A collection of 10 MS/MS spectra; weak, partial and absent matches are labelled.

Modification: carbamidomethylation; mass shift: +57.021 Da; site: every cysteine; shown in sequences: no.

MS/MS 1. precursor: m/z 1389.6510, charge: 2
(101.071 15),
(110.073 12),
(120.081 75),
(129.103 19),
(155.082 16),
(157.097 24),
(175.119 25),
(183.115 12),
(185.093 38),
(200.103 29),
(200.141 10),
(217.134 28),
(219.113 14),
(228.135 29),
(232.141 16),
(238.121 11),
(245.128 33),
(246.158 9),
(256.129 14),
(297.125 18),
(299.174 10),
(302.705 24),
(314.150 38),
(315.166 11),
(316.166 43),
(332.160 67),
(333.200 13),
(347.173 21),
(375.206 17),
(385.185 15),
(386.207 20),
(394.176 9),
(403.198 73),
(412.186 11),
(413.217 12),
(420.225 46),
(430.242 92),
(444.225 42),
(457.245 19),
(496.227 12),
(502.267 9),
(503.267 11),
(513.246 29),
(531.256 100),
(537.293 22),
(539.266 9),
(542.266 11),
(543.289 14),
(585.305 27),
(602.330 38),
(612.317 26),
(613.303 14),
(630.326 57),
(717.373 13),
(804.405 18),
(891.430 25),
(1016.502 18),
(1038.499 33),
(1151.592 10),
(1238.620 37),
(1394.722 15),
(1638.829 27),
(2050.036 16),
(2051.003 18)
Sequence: SPFAQVPGTSS[+79.9663]PFGVSIFSSWTPTGR as its M+1 isotope
Confidence: likely, 75%
Next best: SPFAQVPGTS[+79.9663]SPFGVSIFSSWTPTGR as its M+1 isotope - long shot, 15%; SPFAQVPGT[+79.9663]SSPFGVSIFSSWTPTGR as its M+1 isotope - long shot, 5%
Localization is not certain.
Peak annotations (best match): [(101.071, "Imm-Q"), (120.081, "Imm-F"), (155.082, "internal PG"), (157.097, "a2+"), (175.119, "y1+"), (185.093, "b2+"), (200.103, "internal AQ"), (200.141, "internal QV-CO"), (217.134, "internal PF-CO"), (219.113, "internal FA"), (228.135, "internal QV"), (232.141, "y2+"), (238.121, "internal PGT-H2O"), (245.128, "internal PF"), (256.129, "internal PGT"), (299.174, "internal AQV"), (314.150, "b3-H2O+"), (316.166, "y3-NH3+"), (332.160, "b3+"), (347.173, "internal FAQ"), (375.206, "a4+"), (385.185, "b4-H2O+"), (403.198, "b4+"), (413.217, "y4-NH3+"), (430.242, "y4+"), (444.225, "internal PFAQ"), (513.246, "b5-H2O+"), (531.256, "b5+"), (602.330, "a6+"), (612.317, "b6-H2O+"), (613.303, "b6-NH3+"), (630.326, "b6+"), (717.373, "y6+"), (804.405, "y7+"), (891.430, "y8+"), (1038.499, "y9+"), (1151.592, "y10+"), (1238.620, "y11+"), (1394.722, "y13+"), (1638.829, "y15+"), (2050.036, "y20-H3PO4+")]

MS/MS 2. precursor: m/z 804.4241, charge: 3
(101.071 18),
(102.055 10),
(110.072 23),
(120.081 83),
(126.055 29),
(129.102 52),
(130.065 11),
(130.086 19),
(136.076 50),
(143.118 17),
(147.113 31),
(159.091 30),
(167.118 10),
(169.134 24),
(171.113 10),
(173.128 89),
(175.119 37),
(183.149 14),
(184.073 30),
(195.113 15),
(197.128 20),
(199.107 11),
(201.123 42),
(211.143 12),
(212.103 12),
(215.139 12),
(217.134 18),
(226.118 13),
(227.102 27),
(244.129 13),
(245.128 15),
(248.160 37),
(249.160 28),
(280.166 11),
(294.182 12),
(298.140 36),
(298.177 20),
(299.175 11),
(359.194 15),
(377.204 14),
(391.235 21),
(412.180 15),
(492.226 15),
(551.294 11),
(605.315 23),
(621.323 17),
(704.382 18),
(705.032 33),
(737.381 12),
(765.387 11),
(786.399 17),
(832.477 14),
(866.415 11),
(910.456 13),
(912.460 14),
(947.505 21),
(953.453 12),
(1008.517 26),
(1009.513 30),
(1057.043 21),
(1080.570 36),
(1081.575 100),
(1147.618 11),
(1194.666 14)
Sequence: SLPPPVTEWQQSIDKVLDETK as its M+1 isotope
Confidence: near certain, 99%
Peak annotations: [(101.071, "Imm-Q"), (102.055, "Imm-E"), (129.102, "y1-H2O+"), (130.086, "y1-NH3+"), (147.113, "y1+"), (159.091, "Imm-W"), (173.128, "a2+"), (201.123, "b2+"), (248.160, "y2+"), (280.166, "b3-H2O+"), (294.182, "internal PPV"), (298.177, "b3+"), (359.194, "y3-H2O+"), (377.204, "y3+"), (391.235, "internal PPPV"), (492.226, "y4+"), (605.315, "y5+"), (621.323, "internal PPPVTE"), (704.382, "y6+"), (705.032, "y18+++"), (737.381, "y19+++"), (786.399, "y13-H2O++"), (832.477, "y7+"), (910.456, "y15++"), (947.505, "y8+"), (1008.517, "y17++"), (1057.043, "y18++"), (1147.618, "y10+")]

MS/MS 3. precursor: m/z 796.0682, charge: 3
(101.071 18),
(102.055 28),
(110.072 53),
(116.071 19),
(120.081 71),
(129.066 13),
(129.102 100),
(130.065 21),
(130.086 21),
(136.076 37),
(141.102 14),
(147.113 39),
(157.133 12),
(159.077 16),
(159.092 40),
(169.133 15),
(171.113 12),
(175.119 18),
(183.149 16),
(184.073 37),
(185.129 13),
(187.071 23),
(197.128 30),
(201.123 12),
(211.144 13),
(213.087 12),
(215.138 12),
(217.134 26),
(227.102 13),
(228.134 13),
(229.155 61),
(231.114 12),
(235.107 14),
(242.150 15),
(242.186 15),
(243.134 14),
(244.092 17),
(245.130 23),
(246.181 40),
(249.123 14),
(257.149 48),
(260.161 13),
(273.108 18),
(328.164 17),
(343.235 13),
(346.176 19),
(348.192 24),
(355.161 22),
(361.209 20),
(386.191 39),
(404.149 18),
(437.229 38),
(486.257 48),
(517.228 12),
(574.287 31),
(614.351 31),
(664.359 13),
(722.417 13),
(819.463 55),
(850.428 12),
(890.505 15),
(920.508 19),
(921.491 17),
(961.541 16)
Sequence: IWHLNWATGEGAETPFTIDVK as its M+1 isotope
Confidence: near certain, 99%
Peak annotations: [(102.055, "Imm-E"), (110.072, "Imm-H"), (120.081, "Imm-F"), (129.102, "y1-H2O+"), (130.086, "y1-NH3+"), (147.113, "y1+"), (159.092, "Imm-W"), (229.155, "y2-NH3+"), (244.092, "internal GEG"), (246.181, "y2+"), (328.164, "internal TPF-H2O"), (346.176, "internal TPF"), (361.209, "y3+"), (437.229, "b3+"), (574.287, "internal PFTID"), (664.359, "b5+"), (722.417, "y6+"), (819.463, "y7+"), (850.428, "b6+"), (920.508, "y8+"), (921.491, "b7+")]

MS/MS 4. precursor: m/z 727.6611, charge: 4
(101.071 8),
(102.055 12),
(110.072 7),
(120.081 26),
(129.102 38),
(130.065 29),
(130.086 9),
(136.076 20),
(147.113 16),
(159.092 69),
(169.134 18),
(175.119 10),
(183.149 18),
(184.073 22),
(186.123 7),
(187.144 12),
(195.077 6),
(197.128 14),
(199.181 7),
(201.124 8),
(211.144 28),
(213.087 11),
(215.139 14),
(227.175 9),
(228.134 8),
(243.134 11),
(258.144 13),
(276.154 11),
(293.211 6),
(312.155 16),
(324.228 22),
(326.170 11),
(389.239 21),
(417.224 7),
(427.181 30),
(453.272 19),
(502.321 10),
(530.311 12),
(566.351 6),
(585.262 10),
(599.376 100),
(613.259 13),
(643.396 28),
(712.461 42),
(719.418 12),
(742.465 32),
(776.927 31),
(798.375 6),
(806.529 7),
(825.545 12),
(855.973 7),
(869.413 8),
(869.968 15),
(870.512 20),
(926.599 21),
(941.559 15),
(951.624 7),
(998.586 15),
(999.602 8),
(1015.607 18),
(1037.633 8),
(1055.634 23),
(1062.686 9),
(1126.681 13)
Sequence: RIM[+15.9949]LLVQAGKPVDDWIETLLPLLEK as its M+1 isotope
Confidence: near certain, 99%
Peak annotations: [(101.071, "Imm-Q"), (102.055, "Imm-E"), (129.102, "y1-H2O+"), (130.086, "y1-NH3+"), (147.113, "y1+"), (159.092, "Imm-W"), (169.134, "internal PV-CO"), (183.149, "internal LP-CO"), (186.123, "internal GK"), (187.144, "internal TL-CO"), (197.128, "internal PV"), (199.181, "internal LL-CO"), (211.144, "internal LP"), (215.139, "internal TL"), (227.175, "internal LL"), (228.134, "internal VQ"), (243.134, "internal IE"), (258.144, "y2-H2O+"), (276.154, "y2+"), (312.155, "internal PVD"), (324.228, "internal LLP"), (389.239, "y3+"), (417.224, "b3+"), (427.181, "internal PVDD"), (453.272, "internal PLLE"), (502.321, "y4+"), (530.311, "b4+"), (599.376, "y5+"), (613.259, "internal PVDDW"), (643.396, "b5+"), (712.461, "y6+"), (719.418, "b13++"), (742.465, "b6+"), (776.927, "b14++"), (806.529, "b7-CH4SO+"), (825.545, "y7+"), (869.968, "b15++"), (926.599, "y8+"), (941.559, "b8+"), (998.586, "b9+"), (1037.633, "y9-H2O+"), (1055.634, "y9+"), (1126.681, "b10+")]

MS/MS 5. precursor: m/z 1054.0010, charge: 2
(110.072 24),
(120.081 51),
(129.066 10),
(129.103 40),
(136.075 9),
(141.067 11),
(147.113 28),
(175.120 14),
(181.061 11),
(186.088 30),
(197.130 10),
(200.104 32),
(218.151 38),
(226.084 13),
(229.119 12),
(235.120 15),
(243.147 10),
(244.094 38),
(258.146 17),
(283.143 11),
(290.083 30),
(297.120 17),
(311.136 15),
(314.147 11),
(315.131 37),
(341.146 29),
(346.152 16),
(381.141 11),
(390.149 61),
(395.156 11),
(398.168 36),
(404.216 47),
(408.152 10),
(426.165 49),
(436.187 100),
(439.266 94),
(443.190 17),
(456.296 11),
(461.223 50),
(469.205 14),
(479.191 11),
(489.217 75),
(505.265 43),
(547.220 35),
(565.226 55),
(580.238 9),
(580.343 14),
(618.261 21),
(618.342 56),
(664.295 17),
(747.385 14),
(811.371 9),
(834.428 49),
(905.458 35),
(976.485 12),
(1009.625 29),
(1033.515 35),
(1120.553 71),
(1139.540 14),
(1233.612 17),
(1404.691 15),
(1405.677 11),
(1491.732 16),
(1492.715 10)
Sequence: GAANEATSGNLSGAASELTGEAK as its M+1 isotope
Confidence: near certain, 98%
Peak annotations: [(129.066, "b2+"), (129.103, "y1-H2O+"), (147.113, "y1+"), (200.104, "b3+"), (218.151, "y2+"), (258.146, "internal LSG"), (297.120, "b4-NH3+"), (314.147, "b4+"), (315.131, "internal ANE"), (404.216, "y4+"), (426.165, "b5-NH3+"), (443.190, "b5+"), (505.265, "y5+"), (618.342, "y6+"), (747.385, "y7+"), (834.428, "y8+"), (905.458, "y9+"), (976.485, "y10+"), (1033.515, "y11+"), (1120.553, "y12+"), (1233.612, "y13+"), (1404.691, "y15+"), (1491.732, "y16+")]

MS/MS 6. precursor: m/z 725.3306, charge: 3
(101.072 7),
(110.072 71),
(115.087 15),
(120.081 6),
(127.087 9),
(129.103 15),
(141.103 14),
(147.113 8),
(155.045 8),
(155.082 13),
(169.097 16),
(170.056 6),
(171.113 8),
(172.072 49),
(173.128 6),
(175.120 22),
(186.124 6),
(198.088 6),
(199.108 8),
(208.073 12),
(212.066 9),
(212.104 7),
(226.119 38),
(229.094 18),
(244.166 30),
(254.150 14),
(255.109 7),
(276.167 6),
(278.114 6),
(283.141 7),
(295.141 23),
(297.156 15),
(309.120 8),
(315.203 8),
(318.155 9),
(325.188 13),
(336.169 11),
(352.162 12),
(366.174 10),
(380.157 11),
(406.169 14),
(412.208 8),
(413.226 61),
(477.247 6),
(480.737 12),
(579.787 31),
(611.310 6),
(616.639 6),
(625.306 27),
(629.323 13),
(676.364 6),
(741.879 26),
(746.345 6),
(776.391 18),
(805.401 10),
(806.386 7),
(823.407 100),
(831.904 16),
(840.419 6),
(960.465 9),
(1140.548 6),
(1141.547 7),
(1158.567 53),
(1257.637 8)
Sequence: unknown

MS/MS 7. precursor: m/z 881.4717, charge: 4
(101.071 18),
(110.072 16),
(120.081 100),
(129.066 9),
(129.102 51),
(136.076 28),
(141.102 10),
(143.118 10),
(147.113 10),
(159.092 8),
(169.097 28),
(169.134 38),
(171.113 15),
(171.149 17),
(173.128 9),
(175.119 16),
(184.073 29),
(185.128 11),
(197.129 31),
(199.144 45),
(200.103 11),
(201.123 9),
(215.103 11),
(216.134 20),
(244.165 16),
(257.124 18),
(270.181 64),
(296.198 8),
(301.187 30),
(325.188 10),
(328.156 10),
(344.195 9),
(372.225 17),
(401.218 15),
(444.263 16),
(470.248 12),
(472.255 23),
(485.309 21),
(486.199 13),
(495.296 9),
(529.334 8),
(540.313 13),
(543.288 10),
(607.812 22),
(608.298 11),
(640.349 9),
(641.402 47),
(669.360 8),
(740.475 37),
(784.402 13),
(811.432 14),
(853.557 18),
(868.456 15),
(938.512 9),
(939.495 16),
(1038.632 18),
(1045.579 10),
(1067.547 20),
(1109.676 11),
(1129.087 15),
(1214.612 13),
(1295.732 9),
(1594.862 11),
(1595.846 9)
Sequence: IAQQVEAAGAQFVAAPVFGAPAMADAGQLVGVLAGPK as its M+2 isotope
Confidence: near certain, 99%
Peak annotations: [(101.071, "Imm-Q"), (120.081, "Imm-F"), (129.102, "y1-H2O+"), (147.113, "y1+"), (185.128, "b2+"), (200.103, "internal AAG"), (244.165, "y2+"), (257.124, "internal GAQ"), (270.181, "internal LVG"), (301.187, "y3+"), (344.195, "internal PVF"), (372.225, "y4+"), (401.218, "internal PVFG"), (472.255, "internal PVFGA"), (485.309, "y5+"), (486.199, "internal PAMAD"), (540.313, "b5+"), (641.402, "y7+"), (669.360, "b6+"), (740.475, "y8+"), (811.432, "b8+"), (853.557, "y9+"), (868.456, "b9+"), (939.495, "b10+"), (1038.632, "y11+"), (1067.547, "b11+"), (1109.676, "y12+"), (1214.612, "b12+"), (1295.732, "y14+"), (1594.862, "y17+"), (1595.846, "y34-H2O++")]

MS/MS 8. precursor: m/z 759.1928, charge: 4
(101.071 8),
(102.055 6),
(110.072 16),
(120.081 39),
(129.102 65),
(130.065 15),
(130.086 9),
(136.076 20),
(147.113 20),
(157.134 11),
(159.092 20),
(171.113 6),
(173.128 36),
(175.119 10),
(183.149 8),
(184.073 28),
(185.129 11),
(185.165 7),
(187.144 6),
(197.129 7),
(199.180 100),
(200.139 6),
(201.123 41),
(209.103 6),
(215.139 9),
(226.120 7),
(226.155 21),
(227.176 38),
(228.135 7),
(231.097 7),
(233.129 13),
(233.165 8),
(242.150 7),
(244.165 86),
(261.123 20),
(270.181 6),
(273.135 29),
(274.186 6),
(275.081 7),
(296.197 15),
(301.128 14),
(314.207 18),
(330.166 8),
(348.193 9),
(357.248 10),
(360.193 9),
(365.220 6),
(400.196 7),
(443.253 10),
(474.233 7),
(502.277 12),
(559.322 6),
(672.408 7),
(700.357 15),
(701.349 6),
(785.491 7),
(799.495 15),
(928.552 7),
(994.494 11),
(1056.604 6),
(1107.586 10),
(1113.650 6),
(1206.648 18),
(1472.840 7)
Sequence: LLSLLTQHAQDLVKPYVNSITEVLLPK as its M+1 isotope
Confidence: very likely, 85%
Peak annotations: [(101.071, "Imm-Q"), (102.055, "Imm-E"), (110.072, "Imm-H"), (129.102, "y1-H2O+"), (130.086, "y1-NH3+"), (136.076, "Imm-Y"), (147.113, "y1+"), (199.180, "a2+"), (226.155, "y2-H2O+"), (227.176, "b2+"), (244.165, "y2+"), (296.197, "b3-H2O+"), (314.207, "b3+"), (330.166, "internal TEV"), (357.248, "y3+"), (360.193, "internal PYV"), (443.253, "internal ITEV"), (474.233, "internal PYVN"), (799.495, "y7+"), (1113.650, "y10+"), (1472.840, "y13+")]

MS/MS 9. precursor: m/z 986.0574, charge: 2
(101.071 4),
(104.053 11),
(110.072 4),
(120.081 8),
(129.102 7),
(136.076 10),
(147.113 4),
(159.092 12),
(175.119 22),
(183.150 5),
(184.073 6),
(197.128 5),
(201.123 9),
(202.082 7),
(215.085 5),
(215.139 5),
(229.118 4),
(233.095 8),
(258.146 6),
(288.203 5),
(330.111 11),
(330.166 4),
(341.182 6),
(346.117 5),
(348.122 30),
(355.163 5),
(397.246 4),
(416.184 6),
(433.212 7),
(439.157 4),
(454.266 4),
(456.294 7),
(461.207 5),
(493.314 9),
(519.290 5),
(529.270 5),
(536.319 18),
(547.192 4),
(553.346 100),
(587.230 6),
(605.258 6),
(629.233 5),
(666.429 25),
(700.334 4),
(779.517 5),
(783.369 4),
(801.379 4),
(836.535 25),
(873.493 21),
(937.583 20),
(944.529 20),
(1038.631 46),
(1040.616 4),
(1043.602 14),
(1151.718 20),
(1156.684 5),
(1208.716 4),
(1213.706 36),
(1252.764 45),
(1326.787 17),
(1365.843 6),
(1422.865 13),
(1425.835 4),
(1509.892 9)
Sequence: MTDLSGITITTGILPPALR as its M+1 isotope
Confidence: near certain, 99%
Peak annotations: [(104.053, "Imm-M"), (175.119, "y1+"), (197.128, "internal IT-H2O"), (201.123, "internal LS"), (215.085, "b2-H2O+"), (215.139, "internal IT"), (229.118, "internal DL"), (233.095, "b2+"), (258.146, "internal LSG"), (288.203, "y2+"), (330.111, "b3-H2O+"), (330.166, "internal TDL"), (348.122, "b3+"), (433.212, "a4+"), (456.294, "y4+"), (461.207, "b4+"), (536.319, "y5-NH3+"), (553.346, "y5+"), (605.258, "b6+"), (666.429, "y6+"), (700.334, "b7-H2O+"), (779.517, "y7+"), (801.379, "b8-H2O+"), (836.535, "y8+"), (937.583, "y9+"), (1038.631, "y10+"), (1151.718, "y11+"), (1252.764, "y12+"), (1365.843, "y13+"), (1422.865, "y14+"), (1509.892, "y15+")]

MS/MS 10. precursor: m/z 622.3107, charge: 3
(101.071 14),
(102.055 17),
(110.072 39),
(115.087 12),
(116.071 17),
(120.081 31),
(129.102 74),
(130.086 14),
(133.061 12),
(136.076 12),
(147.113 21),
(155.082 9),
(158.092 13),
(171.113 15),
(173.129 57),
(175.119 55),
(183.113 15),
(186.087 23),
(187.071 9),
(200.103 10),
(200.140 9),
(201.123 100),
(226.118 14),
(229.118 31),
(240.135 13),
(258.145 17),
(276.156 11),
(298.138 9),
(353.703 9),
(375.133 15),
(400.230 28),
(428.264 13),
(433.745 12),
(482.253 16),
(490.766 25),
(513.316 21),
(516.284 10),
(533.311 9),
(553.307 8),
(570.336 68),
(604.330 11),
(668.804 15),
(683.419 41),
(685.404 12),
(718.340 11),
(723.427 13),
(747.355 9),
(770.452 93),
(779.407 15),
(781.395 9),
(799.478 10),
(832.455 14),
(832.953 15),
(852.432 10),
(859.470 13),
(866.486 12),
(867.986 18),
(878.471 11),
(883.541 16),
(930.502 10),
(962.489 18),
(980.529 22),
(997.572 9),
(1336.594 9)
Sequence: VESIVCDVSKEDQVEK as its M+1 isotope
Confidence: very likely, 90%
Peak annotations: [(101.071, "Imm-Q"), (102.055, "Imm-E"), (129.102, "y1-H2O+"), (130.086, "y1-NH3+"), (147.113, "y1+"), (201.123, "a2+"), (229.118, "b2+"), (258.145, "y2-H2O+"), (276.156, "y2+"), (298.138, "b3-H2O+"), (375.133, "internal VCD"), (668.804, "y11++"), (718.340, "y12++"), (747.355, "y6+"), (962.489, "y8+"), (1336.594, "y11+")]

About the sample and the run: Taxon: Neurospora crassa. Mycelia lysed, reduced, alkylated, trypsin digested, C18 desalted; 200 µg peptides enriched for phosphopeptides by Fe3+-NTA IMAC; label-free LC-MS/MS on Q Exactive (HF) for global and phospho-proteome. The peptides result from digestion with trypsin.